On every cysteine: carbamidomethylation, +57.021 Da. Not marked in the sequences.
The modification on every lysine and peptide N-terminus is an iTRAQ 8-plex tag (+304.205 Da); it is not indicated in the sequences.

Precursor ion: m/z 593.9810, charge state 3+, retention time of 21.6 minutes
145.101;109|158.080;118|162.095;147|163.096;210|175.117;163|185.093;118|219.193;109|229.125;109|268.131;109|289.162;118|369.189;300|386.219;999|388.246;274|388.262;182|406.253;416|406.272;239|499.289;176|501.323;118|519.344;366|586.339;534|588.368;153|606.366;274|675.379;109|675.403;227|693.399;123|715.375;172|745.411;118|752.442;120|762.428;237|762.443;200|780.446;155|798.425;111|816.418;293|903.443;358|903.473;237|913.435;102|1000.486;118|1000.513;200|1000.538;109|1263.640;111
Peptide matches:
* TISSSPSTESLPGGR - 99%
Modified residues: only the fixed ones; Precursor error: -5.9 ppm; Intensity explained: 68%; Cleavages seen: 13 of 14; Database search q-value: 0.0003; Protein match: Rab-GAP TBC domain-containing protein (TBC1D5, A0ABI7YW13); Location: 566-580; Neutral mass: 1778.921 Da
Annotation: 175.117 (y_1) | 289.162 (y_3) | 386.219 (y_4) | 499.289 (y_5) | 586.339 (y_6) | 715.375 (y_7) | 816.418 (y_8) | 903.443 (y_9) | 1000.513 (y_10) | 406.253 (b_1) | 519.344 (b_2) | 606.366 (b_3) | 693.399 (b_4) | 780.446 (b_5) | 369.189 (y_4-NH3) | 798.425 (y_8-H2O) | 588.368 (b_3-H2O) | 675.403 (b_4-H2O) | 762.428 (b_5-H2O) | 1263.640 (b_10-H2O) | 752.442 (a_5) | 185.093 (internal SP)

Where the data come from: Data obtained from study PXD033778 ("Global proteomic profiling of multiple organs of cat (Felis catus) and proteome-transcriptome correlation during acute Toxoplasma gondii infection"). Sample from Felis catus. Conditions of this sample: time: 7 days post-infection. Enzymatic digestion was performed using trypsin. Acquisition was done on TripleTOF 5600.